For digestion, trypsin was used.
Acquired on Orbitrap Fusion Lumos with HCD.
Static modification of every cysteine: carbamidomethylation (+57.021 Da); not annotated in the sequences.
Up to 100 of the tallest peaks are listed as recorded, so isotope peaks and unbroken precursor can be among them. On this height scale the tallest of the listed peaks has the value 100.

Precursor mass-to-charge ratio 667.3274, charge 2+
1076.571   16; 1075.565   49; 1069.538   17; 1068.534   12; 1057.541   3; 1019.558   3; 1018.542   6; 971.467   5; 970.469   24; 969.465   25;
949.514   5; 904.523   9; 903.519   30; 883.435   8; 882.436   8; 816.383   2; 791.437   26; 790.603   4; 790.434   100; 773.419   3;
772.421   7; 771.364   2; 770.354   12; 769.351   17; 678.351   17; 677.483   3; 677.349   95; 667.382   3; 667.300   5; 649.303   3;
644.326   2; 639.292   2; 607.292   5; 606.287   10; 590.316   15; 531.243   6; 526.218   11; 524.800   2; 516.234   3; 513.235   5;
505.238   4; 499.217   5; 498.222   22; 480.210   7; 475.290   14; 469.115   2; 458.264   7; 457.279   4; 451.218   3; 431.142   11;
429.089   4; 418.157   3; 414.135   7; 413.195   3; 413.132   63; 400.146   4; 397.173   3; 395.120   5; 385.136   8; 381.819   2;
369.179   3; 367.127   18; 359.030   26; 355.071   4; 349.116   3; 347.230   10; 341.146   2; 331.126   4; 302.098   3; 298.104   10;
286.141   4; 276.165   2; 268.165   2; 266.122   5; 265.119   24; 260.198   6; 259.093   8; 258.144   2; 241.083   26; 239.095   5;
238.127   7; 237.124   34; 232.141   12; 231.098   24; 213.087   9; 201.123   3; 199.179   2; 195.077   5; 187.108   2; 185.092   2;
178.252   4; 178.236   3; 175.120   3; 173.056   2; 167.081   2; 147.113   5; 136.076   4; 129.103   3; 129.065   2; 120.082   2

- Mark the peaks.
  147.113 y1 +K, 260.198 y2 +L, 347.230 y3 +S, 475.290 y4 +Q, 590.316 y5 +D, 677.349 y6 +S, 790.434 y7 +L, 903.519 y8 +I, 1018.542 y9 +D, 1075.565 y10 +G, 259.093 b2 +EE, 431.142 b4 +GD, 129.103 y1-H2O, 457.279 y4-H2O, 458.264 y4-NH3, 772.421 y7-H2O, 241.083 b2-H2O, 298.104 b3-H2O, 413.132 b4-H2O, 526.218 b5-H2O, 231.098 a2, 173.056 internal GD, 201.123 internal LS, 286.141 internal GDI, 302.098 internal EGD, 331.126 internal SDQ, 418.157 internal SDQS, 414.135 b4-H2O iso1, 678.351 y6 iso1, 773.419 y7-H2O iso1, 791.437 y7 iso1, 904.523 y8 iso1, 1076.571 y10 iso1

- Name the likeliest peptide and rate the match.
  EEGDILSDQSLK (high)

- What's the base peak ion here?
  m/z 790.434 corresponds to y7, i.e. the last 7 residues (LSDQSLK), charge 1+.

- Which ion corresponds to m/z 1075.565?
  Ion: y10. m/z: 1075.565. Corresponds to the last 10 residues (GDILSDQSLK), charge 1+.

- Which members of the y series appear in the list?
  y1, y2, y3, y4, y5, y6, y7, y8, y9 and y10.